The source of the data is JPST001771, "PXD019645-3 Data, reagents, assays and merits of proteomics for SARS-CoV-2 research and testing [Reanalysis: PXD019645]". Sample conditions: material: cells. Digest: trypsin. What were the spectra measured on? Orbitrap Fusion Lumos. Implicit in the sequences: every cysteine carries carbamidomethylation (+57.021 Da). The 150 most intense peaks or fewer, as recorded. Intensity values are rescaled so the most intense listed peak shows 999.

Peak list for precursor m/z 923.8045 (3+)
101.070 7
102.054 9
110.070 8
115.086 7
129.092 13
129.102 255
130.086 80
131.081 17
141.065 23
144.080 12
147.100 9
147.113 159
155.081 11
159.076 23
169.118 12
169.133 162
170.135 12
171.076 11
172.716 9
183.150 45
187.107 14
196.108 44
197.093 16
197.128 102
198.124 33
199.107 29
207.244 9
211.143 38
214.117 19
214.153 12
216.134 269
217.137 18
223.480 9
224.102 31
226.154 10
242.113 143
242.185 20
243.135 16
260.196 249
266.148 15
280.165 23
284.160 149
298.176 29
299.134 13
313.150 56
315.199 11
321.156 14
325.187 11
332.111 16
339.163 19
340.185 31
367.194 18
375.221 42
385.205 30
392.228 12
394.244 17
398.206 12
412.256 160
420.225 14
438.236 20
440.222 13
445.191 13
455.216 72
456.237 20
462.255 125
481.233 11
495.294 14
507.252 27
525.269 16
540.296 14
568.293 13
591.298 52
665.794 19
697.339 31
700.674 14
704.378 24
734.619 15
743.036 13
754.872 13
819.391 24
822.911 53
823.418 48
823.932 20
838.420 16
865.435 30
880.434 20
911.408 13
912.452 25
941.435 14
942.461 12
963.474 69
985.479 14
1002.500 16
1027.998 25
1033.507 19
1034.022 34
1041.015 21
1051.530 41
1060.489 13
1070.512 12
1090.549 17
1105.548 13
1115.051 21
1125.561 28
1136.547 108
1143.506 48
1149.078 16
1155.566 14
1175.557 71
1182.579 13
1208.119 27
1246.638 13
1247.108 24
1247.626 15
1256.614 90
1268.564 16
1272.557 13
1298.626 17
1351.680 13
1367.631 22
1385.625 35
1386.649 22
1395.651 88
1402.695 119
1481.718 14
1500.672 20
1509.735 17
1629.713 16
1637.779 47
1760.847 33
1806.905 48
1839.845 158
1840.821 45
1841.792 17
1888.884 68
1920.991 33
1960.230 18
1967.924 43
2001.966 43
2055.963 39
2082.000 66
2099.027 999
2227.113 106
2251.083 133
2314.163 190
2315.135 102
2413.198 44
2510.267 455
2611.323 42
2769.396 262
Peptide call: GTTPVSKPLEDIEARPDMQLESDLK - confident
Precursor mass error: +0.5 ppm; Share of listed intensity explained: 71%; Residues whose order the peaks leave open: G1-T2, I12-E13, A14-R15, P16-D17, M18-Q19
Identified fragments:
  101.07 imm Q
  102.05 imm E
  129.10 y1-H2O
  130.09 y1-NH3
  131.08 a2
  141.07 b2-H2O
  147.11 y1
  159.08 b2
  169.13 int. PV-CO
  170.14 int. PV-CO isotope
  183.15 int. PL-CO
  187.11 int. VS
  197.13 int. PV
  198.12 int. SK-H2O
  199.11 int. TP
  211.14 int. PL
  216.13 int. SK
  217.14 int. SK isotope
  226.15 int. KP
  242.11 b3-H2O
  242.19 y2-H2O
  243.14 int. LE
  260.20 y2
  266.15 int. PVS-H2O
  280.17 int. TPV-H2O
  284.16 int. PVS
  298.18 int. TPV
  315.20 int. VSK
  339.16 b4-H2O
  340.19 int. PLE
  375.22 y3
  385.21 int. TPVS
  412.26 int. PVSK
  438.24 b5-H2O
  440.22 int. ARPD
  445.19 int. LESD
  456.24 b5
  462.26 y4
  525.27 b6-H2O
  568.29 int. PLEDI
  591.30 y5
  697.34 int. PLEDIE
  704.38 y6
  822.91 y14^2+
  823.42 y14^2+ isotope
  880.43 y15^2+
  963.47 y8
  1033.51 b19^2+
  1041.02 y18-H2O^2+
  1060.49 y9-H2O
  1105.55 y19-NH3^2+
  1125.56 b11
  1149.08 y20-NH3^2+
  1175.56 y10
  1246.64 y22-H2O^2+
  1247.11 b23-NH3^2+
  1402.70 y12
  1806.91 b17
  1888.88 y16
  2001.97 y17
  2082.00 y18-NH3
  2099.03 y18
  2227.11 y19
  2314.16 y20
  2413.20 y21
  2510.27 y22
  2611.32 y23
  2769.40 precursor